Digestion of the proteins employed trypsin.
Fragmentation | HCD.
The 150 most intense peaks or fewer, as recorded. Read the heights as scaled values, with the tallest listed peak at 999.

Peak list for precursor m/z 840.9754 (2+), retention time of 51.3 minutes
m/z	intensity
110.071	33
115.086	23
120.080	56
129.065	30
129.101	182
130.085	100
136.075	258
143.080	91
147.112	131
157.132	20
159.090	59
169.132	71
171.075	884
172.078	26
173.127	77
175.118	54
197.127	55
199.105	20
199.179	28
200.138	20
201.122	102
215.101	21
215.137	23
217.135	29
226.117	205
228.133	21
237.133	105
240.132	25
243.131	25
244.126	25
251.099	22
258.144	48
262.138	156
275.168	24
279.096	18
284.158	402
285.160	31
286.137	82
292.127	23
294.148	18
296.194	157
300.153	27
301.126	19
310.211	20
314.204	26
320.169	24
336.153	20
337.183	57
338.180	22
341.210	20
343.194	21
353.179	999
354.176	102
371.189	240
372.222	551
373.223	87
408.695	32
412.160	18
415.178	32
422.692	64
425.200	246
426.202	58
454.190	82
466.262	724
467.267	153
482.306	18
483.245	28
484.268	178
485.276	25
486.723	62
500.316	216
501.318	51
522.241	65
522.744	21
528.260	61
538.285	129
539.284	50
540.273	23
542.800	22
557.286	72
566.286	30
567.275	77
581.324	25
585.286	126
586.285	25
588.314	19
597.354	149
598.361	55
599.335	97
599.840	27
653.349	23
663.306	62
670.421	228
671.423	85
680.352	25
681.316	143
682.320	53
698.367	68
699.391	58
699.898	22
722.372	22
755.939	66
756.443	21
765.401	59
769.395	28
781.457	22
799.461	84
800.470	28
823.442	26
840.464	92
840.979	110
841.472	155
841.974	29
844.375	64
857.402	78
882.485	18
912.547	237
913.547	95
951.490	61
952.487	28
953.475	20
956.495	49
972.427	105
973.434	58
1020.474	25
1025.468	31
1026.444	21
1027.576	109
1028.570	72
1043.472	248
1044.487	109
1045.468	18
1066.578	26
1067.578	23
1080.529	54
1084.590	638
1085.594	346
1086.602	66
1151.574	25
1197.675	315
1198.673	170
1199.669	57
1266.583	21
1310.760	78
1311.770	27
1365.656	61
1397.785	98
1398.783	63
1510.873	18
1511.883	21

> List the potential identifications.
(ac)-QLSLLGDLEGLKPQK
Confidence: confident
Runners-up: none

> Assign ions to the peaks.
y1-H2O = 129.101 | y1-NH3 = 130.085 | a1 = 143.080 | y1 = 147.112 | b1 = 171.075 | b1 M+1 = 172.078 | int LS-CO = 173.127 | int LS = 201.122 | int LE-CO = 215.137 | int PQ = 226.117 | int LE = 243.131 | y2-NH3 = 258.144 | y2 = 275.168 | b2 = 284.158 | b2 M+1 = 285.160 | int LGD = 286.137 | int LSL-H2O = 296.194 | int LEG = 300.153 | int LSL = 314.204 | a3 = 343.194 | b3-H2O = 353.179 | b3 = 371.189 | y3 = 372.222 | y3 M+1 = 373.223 | int GDLE = 415.178 | b4-H2O = 466.262 | b4-H2O M+1 = 467.267 | y4-H2O = 482.306 | b4 = 484.268 | b4 M+1 = 485.276 | y4 = 500.316 | y4 M+1 = 501.318 | y10²⁺ = 542.800 | b5 = 597.354 | b5 M+1 = 598.361 | y11²⁺ = 599.335 | y11²⁺ M+1 = 599.840 | y6 = 670.421 | y6 M+1 = 671.423 | y13²⁺ = 699.391 | y13²⁺ M+1 = 699.898 | y14²⁺ = 755.939 | y14²⁺ M+1 = 756.443 | b7 = 769.395 | y7-H2O = 781.457 | y7 = 799.461 | y7 M+1 = 800.470 | p²⁺ = 840.979 | b8 = 882.485 | y8 = 912.547 | y8 M+1 = 913.547 | y9 = 1027.576 | y9 M+1 = 1028.570 | y10-H2O = 1066.578 | y10-H2O M+1 = 1067.578 | y10 = 1084.590 | y10 M+1 = 1085.594 | y10 M+2 = 1086.602 | y11 = 1197.675 | y11 M+1 = 1198.673 | y11 M+2 = 1199.669 | y12 = 1310.760 | y12 M+1 = 1311.770 | y13 = 1397.785 | y13 M+1 = 1398.783 | y14 = 1510.873 | y14 M+1 = 1511.883

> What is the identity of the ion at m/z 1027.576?
m/z 1027.576 is assigned as y9, that is, the last 9 residues (DLEGLKPQK), charge 1+.

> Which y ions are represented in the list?
y1, y2, y3, y4, y6, y7, y8, y9, y10, y11, y12, y13 and y14.